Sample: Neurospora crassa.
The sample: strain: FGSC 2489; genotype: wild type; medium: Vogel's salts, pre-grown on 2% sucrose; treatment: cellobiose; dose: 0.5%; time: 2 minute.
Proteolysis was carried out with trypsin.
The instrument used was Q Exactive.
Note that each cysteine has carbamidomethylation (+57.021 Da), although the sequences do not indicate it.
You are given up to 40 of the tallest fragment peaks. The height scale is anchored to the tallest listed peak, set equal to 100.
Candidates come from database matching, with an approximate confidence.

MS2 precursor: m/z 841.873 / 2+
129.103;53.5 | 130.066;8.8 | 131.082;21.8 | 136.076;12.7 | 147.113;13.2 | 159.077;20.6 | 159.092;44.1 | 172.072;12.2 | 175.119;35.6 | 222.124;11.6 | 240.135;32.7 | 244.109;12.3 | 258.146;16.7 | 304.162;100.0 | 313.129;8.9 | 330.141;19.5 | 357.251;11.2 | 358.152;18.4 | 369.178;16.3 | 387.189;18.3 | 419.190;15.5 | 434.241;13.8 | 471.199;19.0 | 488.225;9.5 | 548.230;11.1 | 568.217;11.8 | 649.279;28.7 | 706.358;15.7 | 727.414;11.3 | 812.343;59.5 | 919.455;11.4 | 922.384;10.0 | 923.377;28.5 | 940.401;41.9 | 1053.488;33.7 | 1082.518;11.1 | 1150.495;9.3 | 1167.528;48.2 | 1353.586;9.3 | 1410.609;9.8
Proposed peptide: SANGWNLQYTEDER - 0.99
Mods: none | Elemental formula: C71H103N21O27 | Matched intensity: 65% | Bond coverage: 11 of 13 | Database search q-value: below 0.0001 | Organism: Neurospora crassa | Neutral mass: 1681.731 Da
Fragment annotation:
129.103;53.5 ? | 130.066;8.8 ? | 131.082;21.8 a2 | 136.076;12.7 imm(Y) | 147.113;13.2 ? | 159.077;20.6 b2 | 159.092;44.1 imm(W) | 172.072;12.2 internal NG | 175.119;35.6 y1 | 222.124;11.6 ? | 240.135;32.7 ? | 244.109;12.3 internal GW | 258.146;16.7 ? | 304.162;100.0 y2 | 313.129;8.9 ? | 330.141;19.5 b4 | 357.251;11.2 ? | 358.152;18.4 internal NGW | 369.178;16.3 ? | 387.189;18.3 ? | 419.190;15.5 y3 | 434.241;13.8 ? | 471.199;19.0 ? | 488.225;9.5 ? | 548.230;11.1 y4 | 568.217;11.8 ? | 649.279;28.7 y5 | 706.358;15.7 ? | 727.414;11.3 ? | 812.343;59.5 y6 | 919.455;11.4 ? | 922.384;10.0 y7-H2O | 923.377;28.5 y7-NH3 | 940.401;41.9 y7 | 1053.488;33.7 y8 | 1082.518;11.1 ? | 1150.495;9.3 y9-NH3 | 1167.528;48.2 y9 | 1353.586;9.3 ? | 1410.609;9.8 ?